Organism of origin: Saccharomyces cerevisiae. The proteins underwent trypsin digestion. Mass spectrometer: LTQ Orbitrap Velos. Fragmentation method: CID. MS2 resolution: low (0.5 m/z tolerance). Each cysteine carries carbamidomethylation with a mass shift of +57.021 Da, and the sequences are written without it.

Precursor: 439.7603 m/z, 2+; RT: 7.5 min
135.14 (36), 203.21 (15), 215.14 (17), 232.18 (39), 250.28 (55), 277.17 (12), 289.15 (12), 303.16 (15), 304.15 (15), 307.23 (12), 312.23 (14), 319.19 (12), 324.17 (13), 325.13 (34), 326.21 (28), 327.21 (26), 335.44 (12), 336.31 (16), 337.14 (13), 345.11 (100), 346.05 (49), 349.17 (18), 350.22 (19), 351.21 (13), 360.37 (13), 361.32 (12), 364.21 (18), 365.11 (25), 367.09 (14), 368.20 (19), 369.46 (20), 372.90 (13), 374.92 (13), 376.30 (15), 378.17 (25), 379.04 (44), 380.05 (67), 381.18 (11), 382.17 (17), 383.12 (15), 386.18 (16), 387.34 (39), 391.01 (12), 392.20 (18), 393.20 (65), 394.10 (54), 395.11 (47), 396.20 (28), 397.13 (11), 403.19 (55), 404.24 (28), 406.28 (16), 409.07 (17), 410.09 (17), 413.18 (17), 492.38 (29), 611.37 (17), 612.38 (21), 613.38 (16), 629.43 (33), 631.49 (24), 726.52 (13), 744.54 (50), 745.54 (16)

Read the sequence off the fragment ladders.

For precursor m/z 439.7603 and charge 2+: neutral mass 877.506 Da.

We read the y series from the C-terminus, starting from water plus a proton (19.018):
y2 250.28: +231.26 = a gap, perhaps A + C(+57.02)
y3 387.34: +137.06 = H
y5 631.49: +244.15 = a gap, perhaps D + E, or F + P, or L/I + M, or M(+15.99) + P
y6 744.54: +113.05 = L/I
The gap from the last y ion to the whole peptide (MH+) is 133.97, which corresponds to a gap of unknown composition

The b series is read from the N-terminus and starts from a proton (1.007):
b? 492.38: +491.37 = a gap of unknown composition
b? 629.43: +137.05 = H
b? 726.52: +97.09 = P
Last b ion to whole peptide (MH+, less water): 133.98 = a gap of unknown composition

Result: <gap 133.97>L<gap 244.15>HP<gap 133.98>, incomplete where a mass is shown. Each L may be isoleucine.

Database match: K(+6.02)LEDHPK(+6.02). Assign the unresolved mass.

- K(+6.02): calculated 134.115, observed 133.97
- ED: calculated 244.070, observed 244.15
- K(+6.02): calculated 134.115, observed 133.98
The whole peptide comes to 877.506 Da, against 877.506 measured.

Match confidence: high, 99%
Interpreted peaks: 250.28 is y2+, 387.34 is y3+, 631.49 is y5+, 744.54 is y6+, 372.90 is y6++, 492.38 is b4+, 629.43 is b5+, 726.52 is b6+, 135.14 is y1-H2O+, 232.18 is y2-H2O+, 360.37 is b3-NH3+, 611.37 is b5-H2O+, 612.38 is b5-NH3+, 745.54 is y6+ isotope